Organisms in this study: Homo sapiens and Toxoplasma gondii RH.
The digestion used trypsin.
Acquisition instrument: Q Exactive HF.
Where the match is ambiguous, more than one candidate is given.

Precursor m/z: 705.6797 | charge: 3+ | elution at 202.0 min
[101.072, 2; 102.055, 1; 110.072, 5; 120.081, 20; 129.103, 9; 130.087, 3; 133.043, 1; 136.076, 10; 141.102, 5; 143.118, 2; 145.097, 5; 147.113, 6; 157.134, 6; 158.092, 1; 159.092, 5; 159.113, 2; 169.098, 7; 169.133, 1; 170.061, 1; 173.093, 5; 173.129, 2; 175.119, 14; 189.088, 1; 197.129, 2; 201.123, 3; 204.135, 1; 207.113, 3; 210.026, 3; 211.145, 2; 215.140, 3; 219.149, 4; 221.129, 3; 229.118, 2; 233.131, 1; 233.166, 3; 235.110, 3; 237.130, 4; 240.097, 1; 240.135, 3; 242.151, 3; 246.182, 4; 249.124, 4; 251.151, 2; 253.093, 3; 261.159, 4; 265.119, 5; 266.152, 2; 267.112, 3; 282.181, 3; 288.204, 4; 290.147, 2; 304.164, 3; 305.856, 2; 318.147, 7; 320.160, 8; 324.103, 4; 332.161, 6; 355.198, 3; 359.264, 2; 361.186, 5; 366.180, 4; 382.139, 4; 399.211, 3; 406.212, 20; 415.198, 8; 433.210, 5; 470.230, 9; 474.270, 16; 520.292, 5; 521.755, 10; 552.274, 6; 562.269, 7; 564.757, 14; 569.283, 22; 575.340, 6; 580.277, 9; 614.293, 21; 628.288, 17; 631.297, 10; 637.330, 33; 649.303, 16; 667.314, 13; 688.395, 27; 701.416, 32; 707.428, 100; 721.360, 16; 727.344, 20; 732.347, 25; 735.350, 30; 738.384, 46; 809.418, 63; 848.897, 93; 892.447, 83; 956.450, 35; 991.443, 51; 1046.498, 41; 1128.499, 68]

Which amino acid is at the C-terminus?
Arginine [R].

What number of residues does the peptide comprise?
18 amino acid residues.

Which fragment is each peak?
immonium E: 102.06
immonium H: 110.07
immonium F: 120.08
immonium Y: 136.08
a2: 145.10
y1-NH3: 158.09
b2: 173.09
y1: 175.12
y2: 290.15
b3: 320.16
y3: 361.19
int. VEH: 366.18
int. EHD: 382.14
int. IM(ox)AT: 433.21
y4: 474.27
y5: 637.33
y6-NH3: 721.36
y6: 738.38
y7: 809.42
y14++: 848.90
y8: 956.45
b9: 1046.50

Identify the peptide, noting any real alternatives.
TAFVVEHDFIM(ox)ATYLADR
Assignment confidence: confident

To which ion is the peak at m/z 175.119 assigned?
Identity of m/z 175.119: y1 - the last residue (R), charge 1+.